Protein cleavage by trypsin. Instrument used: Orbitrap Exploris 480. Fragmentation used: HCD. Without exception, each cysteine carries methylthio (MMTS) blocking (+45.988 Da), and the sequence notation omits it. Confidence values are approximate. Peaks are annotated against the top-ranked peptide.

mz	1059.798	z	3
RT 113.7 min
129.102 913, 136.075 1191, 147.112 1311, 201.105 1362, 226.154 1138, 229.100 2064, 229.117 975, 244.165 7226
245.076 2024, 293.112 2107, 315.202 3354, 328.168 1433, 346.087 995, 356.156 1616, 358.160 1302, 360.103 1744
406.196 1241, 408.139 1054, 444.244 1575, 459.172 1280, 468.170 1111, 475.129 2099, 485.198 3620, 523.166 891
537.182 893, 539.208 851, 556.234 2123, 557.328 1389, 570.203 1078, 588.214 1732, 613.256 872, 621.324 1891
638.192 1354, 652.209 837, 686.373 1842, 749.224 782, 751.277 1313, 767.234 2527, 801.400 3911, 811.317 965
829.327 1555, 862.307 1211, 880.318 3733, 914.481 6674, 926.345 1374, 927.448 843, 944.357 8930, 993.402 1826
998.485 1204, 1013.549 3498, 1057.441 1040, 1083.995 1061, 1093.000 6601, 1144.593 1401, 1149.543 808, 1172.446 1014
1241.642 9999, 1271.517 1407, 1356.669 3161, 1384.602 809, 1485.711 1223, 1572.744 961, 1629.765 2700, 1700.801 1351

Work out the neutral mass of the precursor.
Neutral mass: 3176.372 Da; formula: (m/z − 1.00728) × 3.

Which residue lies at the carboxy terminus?
Lysine [K].

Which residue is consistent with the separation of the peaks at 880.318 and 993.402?
That is a gap of 113.084, so it matches leucine or isoleucine (L/I) (residue mass 113.084).

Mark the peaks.
mz,ion
129.102,y1-H2O
136.075,Y immonium
147.112,y1
201.105,internal-PM-CO
226.154,y2-H2O
229.100,internal-PM
229.117,b2
244.165,y2
245.076,internal-DE
293.112,internal-EY
315.202,y3
328.168,internal-PMV
346.087,internal-DDD
356.156,internal-PGSN
358.160,internal-IDE
360.103,internal-DDE
406.196,internal-YEL
408.139,internal-DEY
444.244,y4
459.172,b4
475.129,internal-DDDE
485.198,internal-PGSNE
523.166,internal-DDEY
537.182,internal-DEYE
556.234,internal-PGSNEA
557.328,y5
570.203,b5-H2O
588.214,b5
621.324,y11++
686.373,y6
751.277,b6
801.400,y7
862.307,b7-H2O
880.318,b7
914.481,y8
993.402,b8
1013.549,y9
1083.995,y21-H2O++
1093.000,y21++
1144.593,y10
1149.543,y22++
1241.642,y11
1356.669,y12
1485.711,y13
1572.744,y14
1629.765,y15
1700.801,y16

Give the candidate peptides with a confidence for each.
LDDDEYELPGSNEAGSEDPMVIDELEAPK, 0.99

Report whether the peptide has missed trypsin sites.
The peptide contains none.

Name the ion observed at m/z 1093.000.
The ion y21++ accounts for m/z 1093.000: the last 21 residues (PGSNEAGSEDPMVIDELEAPK), charge 2+.

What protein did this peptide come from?
Eukaryotic translation initiation factor 5B (AXG93_4242s1090, A0A176VVP8), residues 298 to 326 (other genes whose proteins hold it: 1).

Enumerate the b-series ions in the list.
b2, b4, b5, b6, b7 and b8.